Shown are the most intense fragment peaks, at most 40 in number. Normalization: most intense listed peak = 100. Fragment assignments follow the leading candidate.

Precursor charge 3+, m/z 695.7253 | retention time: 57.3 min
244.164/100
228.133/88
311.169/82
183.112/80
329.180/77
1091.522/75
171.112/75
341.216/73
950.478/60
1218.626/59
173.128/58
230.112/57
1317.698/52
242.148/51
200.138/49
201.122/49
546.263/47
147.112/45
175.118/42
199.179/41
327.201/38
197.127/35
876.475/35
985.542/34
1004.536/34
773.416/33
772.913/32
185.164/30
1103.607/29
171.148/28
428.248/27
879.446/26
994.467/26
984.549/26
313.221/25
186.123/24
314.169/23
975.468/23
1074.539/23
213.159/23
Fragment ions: 147.112 = y1; 244.164 = y2; 876.475 = y7; 1004.536 = y8; 1103.607 = y9; 1218.626 = y10; 1317.698 = y11; 772.913 = y14++; 201.122 = b2; 329.180 = b3; 428.248 = b4; 183.112 = b2-H2O; 311.169 = b3-H2O; 173.128 = a2; 171.112 = internal-IG; 185.164 = internal-VI-CO; 200.138 = internal-QV-CO; 213.159 = internal-VI; 228.133 = internal-QV; 230.112 = internal-TQ; 242.148 = internal-IGA; 314.169 = internal-VVD; 327.201 = internal-GAVV; 341.216 = internal-QVI; 773.416 = y14++ M+1
Shortlist:
* VTQVIGAVVDVQFDEKLPK: very high
Chemical formula: C95H157N23O29; Error: +1.1 ppm; Explained intensity: 71%; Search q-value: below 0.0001; Protein match: ATP synthase subunit beta (atpB, B7FS46); Position in protein: 28-46

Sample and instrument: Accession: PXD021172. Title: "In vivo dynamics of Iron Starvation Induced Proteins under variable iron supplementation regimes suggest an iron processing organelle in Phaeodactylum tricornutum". This sample is of Phaeodactylum tricornutum origin. Sample conditions: material: cells. Proteolysis: trypsin. MS used: Q Exactive Plus.